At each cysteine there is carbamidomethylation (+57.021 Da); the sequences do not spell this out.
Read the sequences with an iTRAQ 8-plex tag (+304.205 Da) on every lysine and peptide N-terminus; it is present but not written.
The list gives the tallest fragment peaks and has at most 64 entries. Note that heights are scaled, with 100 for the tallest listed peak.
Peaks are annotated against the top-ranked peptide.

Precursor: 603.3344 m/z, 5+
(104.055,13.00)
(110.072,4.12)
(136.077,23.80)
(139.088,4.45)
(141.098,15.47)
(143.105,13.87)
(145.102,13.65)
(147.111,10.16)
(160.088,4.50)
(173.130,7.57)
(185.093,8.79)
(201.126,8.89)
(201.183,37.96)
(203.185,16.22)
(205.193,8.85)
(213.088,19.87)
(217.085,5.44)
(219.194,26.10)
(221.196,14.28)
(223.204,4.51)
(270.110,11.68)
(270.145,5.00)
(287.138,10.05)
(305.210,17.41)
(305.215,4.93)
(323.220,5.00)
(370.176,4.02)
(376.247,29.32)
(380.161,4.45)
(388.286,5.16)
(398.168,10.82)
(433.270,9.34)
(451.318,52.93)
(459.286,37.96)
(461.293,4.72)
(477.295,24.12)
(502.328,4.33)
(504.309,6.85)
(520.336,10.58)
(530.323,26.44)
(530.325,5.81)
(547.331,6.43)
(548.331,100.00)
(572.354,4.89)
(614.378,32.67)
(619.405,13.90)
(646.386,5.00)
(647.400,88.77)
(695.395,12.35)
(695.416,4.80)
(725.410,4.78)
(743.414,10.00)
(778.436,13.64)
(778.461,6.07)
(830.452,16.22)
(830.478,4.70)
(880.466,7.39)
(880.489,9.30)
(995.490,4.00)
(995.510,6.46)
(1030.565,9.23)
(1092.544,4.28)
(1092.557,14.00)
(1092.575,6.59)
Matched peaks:
ion	m/z
y1 +K	451.318
y2 +Y	614.378
y3 +E	743.414
y4 +S	830.452
y6 +SL	1030.565
b1 +A	376.247
b2 +T	477.295
b3 +A	548.331
b4 +V	647.400
b5 +M	778.436
y3-H2O	725.410
b2-H2O	459.286
b3-H2O	530.325
a3	520.336
a4	619.405
internal-PD-CO	185.093
internal-PD	213.088
internal-PDGQ	398.168
internal-FKD	695.395
immonium Y	136.077
intact tag	305.210
Best candidate: ATAVMPDGQFKDISLSEYK
Estimated probability: 99%
Precursor mass error: -1.6 ppm | Matched intensity: 58% | Bonds covered: 10 of 18 | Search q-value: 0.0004 | Source protein: Peroxiredoxin-1 (Prdx1, P35700) | Position in protein: 17-35 | Precursor neutral mass: 3011.636 Da

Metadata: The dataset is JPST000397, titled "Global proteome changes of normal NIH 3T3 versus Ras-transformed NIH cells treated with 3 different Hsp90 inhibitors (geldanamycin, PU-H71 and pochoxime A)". The specimen is from Mus musculus. Sample conditions: material: cultured fibroblast cells; time: 24 h treatment; medium: DMEM with 10% fetal bovine serum; mixed in run: normal NIH-3T3 and Ras-transformed NIH-3T3 cells treated with vehicle (DMSO), geldanamycin, PU-H71 or pochoxime A. Peptides were produced with trypsin as the protease. Spectra from TripleTOF 5600.